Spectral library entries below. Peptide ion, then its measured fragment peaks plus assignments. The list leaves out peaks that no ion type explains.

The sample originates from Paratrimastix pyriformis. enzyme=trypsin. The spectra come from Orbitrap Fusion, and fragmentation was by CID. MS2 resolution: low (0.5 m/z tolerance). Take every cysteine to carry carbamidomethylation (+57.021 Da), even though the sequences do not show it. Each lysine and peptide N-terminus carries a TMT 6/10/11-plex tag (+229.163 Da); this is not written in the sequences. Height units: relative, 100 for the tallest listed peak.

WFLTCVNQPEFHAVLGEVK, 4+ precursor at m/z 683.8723
302.72(3) y3++
376.30(64) y1
377.33(11) y1 M+1
387.98(12) y5++
475.36(35) y2
476.32(11) y2 M+1
563.43(3) b2
604.32(12) y3
640.00(25) b8++
644.42(9) y4-NH3
661.34(21) y4
662.46(5) y4 M+1
728.22(33) y11++
774.47(11) y5
775.63(3) y5 M+1
777.39(5) b4
849.38(19) y13++
898.48(4) y14++
930.71(10) b13++
937.45(4) b5
980.47(100) b14++
1129.97(28) b17++
Probability: 99%

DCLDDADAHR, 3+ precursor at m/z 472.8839
175.15(13) y1
192.22(12) y3++
249.80(16) y4++
285.30(28) y5++
309.69(10) b3++
312.25(17) y2
342.83(46) y6++
345.25(7) b1
367.22(12) b4++
383.30(41) y3
384.39(4) y3 M+1
400.34(16) y7++
415.84(3) b5-H2O++
424.73(12) b5++
460.24(13) b6++
466.97(100) parent-H2O+++
498.27(78) y4
499.35(10) y4 M+1
505.24(69) b2
506.29(11) b2 M+1
569.40(33) y5
618.28(41) b3
619.34(7) b3 M+1
621.82(17) b9++
684.37(37) y6
733.34(35) b4
734.41(6) b4 M+1
799.25(21) y7
800.37(4) y7 M+1
848.36(31) b5
849.40(8) b5 M+1
1034.50(6) b7
Probability: 99%

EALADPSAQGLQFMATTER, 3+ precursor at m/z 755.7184
304.28(6) y2
405.24(22) y3
406.21(5) y3 M+1
492.23(5) y8++
506.22(30) y4
507.23(14) y4 M+1
543.35(9) b3
559.31(10) y5-H2O
560.29(14) y5-NH3
577.12(39) y5 or y10++
585.45(66) b10++
614.30(12) b4
677.07(7) y12++
690.28(9) y6-H2O
706.34(11) b12++
708.62(30) y6
729.35(45) b5
730.53(16) b5 M+1
769.09(12) y14++
779.71(100) b13++
845.11(33) b14++
855.33(25) y7
880.84(48) b15++
913.38(12) b7
931.21(26) b16++
972.48(6) b17-H2O++
983.51(27) y8
1153.59(12) y10
1154.57(8) y10 M+1
1281.76(6) y11
1282.88(5) y11 M+1
Probability: 99%

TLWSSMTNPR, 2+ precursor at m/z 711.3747
255.32(19) y2-NH3
272.21(14) y2
303.26(11) a1
331.29(37) b1
369.26(9) y3-NH3
386.14(7) y3
416.29(7) a2
426.25(10) b2-H2O
444.27(47) b2
487.21(5) y4
602.44(14) a3
618.26(8) y5
630.36(41) b3
687.35(6) y6-H2O
699.50(37) b4-H2O
702.42(100) parent-H2O++
705.26(13) y6
717.49(8) b4
786.33(6) b5-H2O
792.39(64) y7
804.44(18) b5
917.53(5) b6-H2O
935.43(19) b6
978.54(90) y8
1018.59(10) b7-H2O
1036.68(24) b7
1091.60(49) y9
1122.71(5) a8
1132.68(11) b8-H2O
1150.75(56) b8
1247.79(6) b9
Probability: 99%

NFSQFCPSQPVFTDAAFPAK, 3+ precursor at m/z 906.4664
346.21(3) y4++
376.33(9) y1
544.37(96) y3
545.42(21) y3 M+1
691.46(41) y4
692.56(9) y4 M+1
696.89(9) y11++
706.29(5) b4
762.39(13) y5
763.23(4) y5 M+1
833.59(7) y6
853.17(9) y14++
885.58(7) b13++
978.66(24) b15++
1014.09(100) b16++
1325.67(27) b9
1326.66(19) b9 M+1
1521.87(3) b11
Probability: 99%